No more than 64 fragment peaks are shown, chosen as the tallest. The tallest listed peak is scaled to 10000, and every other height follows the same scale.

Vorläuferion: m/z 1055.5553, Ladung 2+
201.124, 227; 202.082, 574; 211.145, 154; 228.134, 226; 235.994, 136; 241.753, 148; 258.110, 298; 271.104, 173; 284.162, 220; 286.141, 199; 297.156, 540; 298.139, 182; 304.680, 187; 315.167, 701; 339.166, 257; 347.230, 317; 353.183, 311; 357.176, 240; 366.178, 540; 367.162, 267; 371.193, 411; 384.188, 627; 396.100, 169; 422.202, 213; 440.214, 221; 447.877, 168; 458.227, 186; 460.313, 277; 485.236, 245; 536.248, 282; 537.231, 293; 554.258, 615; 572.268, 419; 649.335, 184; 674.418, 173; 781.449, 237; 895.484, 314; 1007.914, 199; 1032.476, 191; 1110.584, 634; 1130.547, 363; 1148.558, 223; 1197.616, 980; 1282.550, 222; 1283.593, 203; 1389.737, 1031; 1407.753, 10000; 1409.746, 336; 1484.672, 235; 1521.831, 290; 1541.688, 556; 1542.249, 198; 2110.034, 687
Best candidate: NSLSTSIPLSSQNSSFLSLK
Chance of being right: 0.90
Other contenders: none
Theoretical neutral mass: 2109.0954 Da
Precursor error: +0.3 ppm
Explained intensity: 64%
Bonds covered: 9 of 19
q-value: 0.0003
Source protein: Superkiller protein 7 (SKI7, Q08491)
Position in protein: 161-180
Peak labels:
201.12,SL internal
202.08,b2
211.15,IP internal
297.16,b3-H2O
298.14,b3-NH3
315.17,b3
347.23,y3
384.19,b4-H2O
460.31,y4
485.24,b5-H2O
572.27,b6-H2O
781.45,y7
895.48,y8
1110.58,y10
1197.62,y11
1389.74,y13-H2O
1407.75,y13

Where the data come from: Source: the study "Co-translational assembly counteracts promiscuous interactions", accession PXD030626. The biological material was derived from Saccharomyces cerevisiae. The proteins were cleaved with trypsin. Instrument = Orbitrap Fusion Lumos. Peaks come from MaxQuant's processed lists, in which most multiply charged fragments are given as 1+.